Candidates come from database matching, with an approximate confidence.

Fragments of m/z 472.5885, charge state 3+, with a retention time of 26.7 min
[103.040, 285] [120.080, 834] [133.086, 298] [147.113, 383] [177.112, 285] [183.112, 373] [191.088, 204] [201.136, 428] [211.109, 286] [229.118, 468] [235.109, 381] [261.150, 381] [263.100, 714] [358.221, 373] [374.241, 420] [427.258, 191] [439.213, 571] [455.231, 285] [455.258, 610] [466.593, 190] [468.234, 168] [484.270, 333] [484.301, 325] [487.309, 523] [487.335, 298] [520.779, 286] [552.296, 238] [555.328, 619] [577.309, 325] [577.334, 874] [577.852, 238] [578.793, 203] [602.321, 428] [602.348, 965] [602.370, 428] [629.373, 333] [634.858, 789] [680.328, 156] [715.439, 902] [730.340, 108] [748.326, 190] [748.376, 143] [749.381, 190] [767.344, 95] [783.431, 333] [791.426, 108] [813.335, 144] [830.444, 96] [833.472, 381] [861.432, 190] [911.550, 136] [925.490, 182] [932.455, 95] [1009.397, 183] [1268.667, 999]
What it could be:
1. FDLEKDIASHIK (confidence 99%)
Theoretical neutral mass: 1414.7456 Da | Mass error: -1.4 ppm | Bonds covered: 7 of 11 | Precursor neutral mass: 1414.744 Da
Annotation: {"imm F": 120.08, "y1": 147.11, "a2": 235.11, "b2": 263.10, "p-H2O+++": 466.59, "y5": 555.33, "y10++": 577.33, "b10++": 578.79, "y11++": 634.86, "b6-H2O": 730.34, "y7": 783.43, "b7": 861.43, "b8": 932.46, "y11": 1268.67}

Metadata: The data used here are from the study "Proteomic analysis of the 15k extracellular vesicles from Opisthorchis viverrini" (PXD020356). Taxon: Opisthorchis viverrini. Conditions of this sample: material: extracellular vesicles pelleting at 15,000 g (microvesicles); extract: EV cargo (luminal) proteins. Enzyme used for proteolysis: trypsin. Acquisition instrument: TripleTOF 6600.